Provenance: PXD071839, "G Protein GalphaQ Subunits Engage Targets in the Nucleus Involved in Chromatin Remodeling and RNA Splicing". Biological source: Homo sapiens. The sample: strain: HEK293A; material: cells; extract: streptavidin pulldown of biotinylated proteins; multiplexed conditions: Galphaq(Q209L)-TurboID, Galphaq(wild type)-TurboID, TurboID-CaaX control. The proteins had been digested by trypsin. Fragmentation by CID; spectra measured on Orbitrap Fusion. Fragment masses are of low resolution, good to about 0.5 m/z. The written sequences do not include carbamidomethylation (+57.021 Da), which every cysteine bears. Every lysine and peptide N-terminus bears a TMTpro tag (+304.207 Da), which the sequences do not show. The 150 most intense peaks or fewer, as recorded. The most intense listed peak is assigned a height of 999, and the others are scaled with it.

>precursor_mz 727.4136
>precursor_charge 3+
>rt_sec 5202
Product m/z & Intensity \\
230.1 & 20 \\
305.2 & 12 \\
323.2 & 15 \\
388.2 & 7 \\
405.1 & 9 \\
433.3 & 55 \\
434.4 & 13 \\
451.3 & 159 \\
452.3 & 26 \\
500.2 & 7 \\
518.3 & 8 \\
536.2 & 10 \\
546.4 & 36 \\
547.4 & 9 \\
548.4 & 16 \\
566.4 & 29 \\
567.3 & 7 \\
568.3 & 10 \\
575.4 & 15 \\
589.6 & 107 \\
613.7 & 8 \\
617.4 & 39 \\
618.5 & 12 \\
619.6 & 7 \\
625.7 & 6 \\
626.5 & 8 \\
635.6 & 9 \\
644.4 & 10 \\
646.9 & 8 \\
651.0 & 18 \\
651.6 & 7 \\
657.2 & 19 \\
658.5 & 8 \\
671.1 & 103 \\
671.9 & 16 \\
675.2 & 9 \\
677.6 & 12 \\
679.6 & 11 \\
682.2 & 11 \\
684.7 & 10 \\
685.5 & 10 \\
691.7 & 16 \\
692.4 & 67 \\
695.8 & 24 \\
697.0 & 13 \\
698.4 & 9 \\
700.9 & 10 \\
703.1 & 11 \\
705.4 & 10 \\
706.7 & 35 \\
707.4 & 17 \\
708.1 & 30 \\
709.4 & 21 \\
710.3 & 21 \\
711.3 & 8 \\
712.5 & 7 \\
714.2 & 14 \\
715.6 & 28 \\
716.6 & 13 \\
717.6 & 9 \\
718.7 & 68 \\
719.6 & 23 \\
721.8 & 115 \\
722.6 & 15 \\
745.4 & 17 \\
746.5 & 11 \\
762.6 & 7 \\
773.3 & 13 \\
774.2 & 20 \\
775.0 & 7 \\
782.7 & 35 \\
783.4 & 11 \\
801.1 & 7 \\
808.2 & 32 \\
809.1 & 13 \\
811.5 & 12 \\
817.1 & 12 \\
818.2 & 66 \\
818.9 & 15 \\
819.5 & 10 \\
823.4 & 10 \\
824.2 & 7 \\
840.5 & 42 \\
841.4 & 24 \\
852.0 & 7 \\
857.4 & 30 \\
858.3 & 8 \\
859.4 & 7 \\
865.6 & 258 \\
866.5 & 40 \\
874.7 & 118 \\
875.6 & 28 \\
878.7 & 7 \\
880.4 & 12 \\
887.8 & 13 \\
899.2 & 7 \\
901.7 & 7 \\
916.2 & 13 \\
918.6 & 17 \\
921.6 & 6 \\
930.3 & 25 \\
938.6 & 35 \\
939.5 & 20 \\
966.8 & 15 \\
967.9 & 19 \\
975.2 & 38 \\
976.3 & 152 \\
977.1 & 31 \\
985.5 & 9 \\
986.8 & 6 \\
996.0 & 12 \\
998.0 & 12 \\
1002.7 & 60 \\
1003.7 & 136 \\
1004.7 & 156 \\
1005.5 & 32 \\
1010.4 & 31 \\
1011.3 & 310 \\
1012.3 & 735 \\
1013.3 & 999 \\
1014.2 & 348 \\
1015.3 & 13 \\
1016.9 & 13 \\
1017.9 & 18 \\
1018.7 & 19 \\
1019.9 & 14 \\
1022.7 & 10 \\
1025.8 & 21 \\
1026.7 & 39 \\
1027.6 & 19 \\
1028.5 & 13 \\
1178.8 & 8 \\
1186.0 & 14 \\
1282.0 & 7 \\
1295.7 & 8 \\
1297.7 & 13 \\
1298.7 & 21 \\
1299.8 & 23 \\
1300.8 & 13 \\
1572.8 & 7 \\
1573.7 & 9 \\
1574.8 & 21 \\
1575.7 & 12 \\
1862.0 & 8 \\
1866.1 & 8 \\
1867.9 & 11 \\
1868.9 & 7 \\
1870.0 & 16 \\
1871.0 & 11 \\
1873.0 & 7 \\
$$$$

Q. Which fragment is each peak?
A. {"451.3": "y1", "566.4": "y2", "840.5": "y4", "718.7": "y6++", "782.7": "y7++", "818.2": "y8++", "874.7": "y9++", "433.3": "b1", "546.4": "b2", "617.4": "b3", "589.6": "b5++", "671.1": "b6++", "808.2": "b8++", "865.6": "b9++ or y9-H2O++", "721.8": "p-H2O+++", "434.4": "b1 isotope", "452.3": "y1 isotope", "547.4": "b2 isotope", "567.3": "y2 isotope", "618.5": "b3 isotope", "841.4": "y4 isotope"}

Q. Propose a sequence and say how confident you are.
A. QLAQKYNCDK (almost certain)

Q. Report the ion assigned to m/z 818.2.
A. The ion observed at m/z 818.2 is y8++. It represents the last 8 residues (AQKYNCDK), charge 2+.

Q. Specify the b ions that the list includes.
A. b1, b2, b3, b5, b6 and b8.